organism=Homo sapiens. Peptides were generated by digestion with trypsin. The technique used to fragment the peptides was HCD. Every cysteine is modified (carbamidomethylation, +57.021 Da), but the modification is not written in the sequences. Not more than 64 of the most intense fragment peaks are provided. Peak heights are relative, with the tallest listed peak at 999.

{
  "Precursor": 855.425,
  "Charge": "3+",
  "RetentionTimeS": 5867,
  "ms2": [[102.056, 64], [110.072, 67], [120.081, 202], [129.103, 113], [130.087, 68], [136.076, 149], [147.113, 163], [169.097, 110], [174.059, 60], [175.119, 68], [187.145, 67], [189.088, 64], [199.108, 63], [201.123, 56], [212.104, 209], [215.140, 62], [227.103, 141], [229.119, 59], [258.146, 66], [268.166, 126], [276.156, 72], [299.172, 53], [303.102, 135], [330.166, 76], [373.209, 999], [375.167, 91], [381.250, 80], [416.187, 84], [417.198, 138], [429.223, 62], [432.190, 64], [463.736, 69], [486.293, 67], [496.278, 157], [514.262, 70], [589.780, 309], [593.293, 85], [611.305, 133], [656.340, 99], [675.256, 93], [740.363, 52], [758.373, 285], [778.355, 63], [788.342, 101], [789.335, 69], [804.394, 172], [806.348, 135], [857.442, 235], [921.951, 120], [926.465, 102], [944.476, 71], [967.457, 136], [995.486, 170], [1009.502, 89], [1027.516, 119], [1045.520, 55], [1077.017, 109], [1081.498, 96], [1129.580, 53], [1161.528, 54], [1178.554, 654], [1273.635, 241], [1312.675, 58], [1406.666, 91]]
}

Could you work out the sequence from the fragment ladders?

Since the precursor at m/z 855.425 has charge 3+, its neutral mass is 2563.253 Da.

Here is the y series, read from the C-terminus and starting from water plus a proton (19.018):
y1 147.113: +128.095 = K
y2 276.156: +129.043 = E
y3 373.209: +97.053 = P
y4 486.293: +113.084 = L/I
y 804.394: +318.101 = a gap of unknown composition
y 967.457: +163.063 = Y
y 1081.498: +114.041 = N
y 1178.554: +97.056 = P
y 1406.666: +228.112 = possibly D + L/I, or E + V, or M + P (order not shown)
Subtracting the last y ion from MH+: 1157.59 = a gap of unknown composition

The b series is read from the N-terminus and starts from a proton (1.007):
b2 169.097: +168.090 = possibly A + P (order not shown)
b3 268.166: +99.069 = V
b4 381.250: +113.084 = L/I
b5 496.278: +115.028 = D
b6 611.305: +115.027 = D
b7 758.373: +147.068 = F
b8 857.442: +99.069 = V
b9 944.476: +87.034 = S
b10 1045.520: +101.044 = T
b12 1273.635: +228.115 = possibly D + L/I, or E + V (order not shown)

The complement of y 1406.666 lies 113.08 from b 1045.520: L/I
The complement of y 1406.666 lies 115.03 from b 1273.635: D
The complement of y 1178.554 lies 113.08 from b 1273.635: L/I

Combined: {168.090}VLDDFVSTLDLPNY{318.101}LPEK. These steps give only the mass of each gap. Read L as L or I.

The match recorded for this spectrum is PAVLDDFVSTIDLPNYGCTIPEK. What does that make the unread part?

Gap 168.090 -> PA (168.090)
Gap 318.101 -> GC(cam)T (318.100)
Whole peptide: calculated 2563.252 Da, measured 2563.253.

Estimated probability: 99%
Fragment assignments: 102.056 immonium E; 120.081 immonium F; 129.103 y1-H2O; 130.087 y1-NH3; 136.076 immonium Y; 147.113 y1; 169.097 b2; 187.145 TI-CO internal; 189.088 ST internal; 199.108 PE-CO internal; 201.123 LD-CO internal; 212.104 PN internal; 215.140 TI internal; 227.103 PE internal; 229.119 LD internal; 258.146 y2-H2O; 268.166 b3; 276.156 y2; 330.166 TID internal; 373.209 y3; 375.167 PNY internal; 381.250 b4; 417.198 STID internal; 432.190 PNYG internal; 486.293 y4; 496.278 b5; 589.780 y10++; 593.293 b6-H2O; 611.305 b6; 740.363 b7-H2O; 758.373 b7; 804.394 y7; 857.442 b8; 926.465 b9-H2O; 944.476 b9; 967.457 y8; 1027.516 b10-H2O; 1045.520 b10; 1081.498 y9; 1161.528 y10-NH3; 1178.554 y10; 1273.635 b12; 1406.666 y12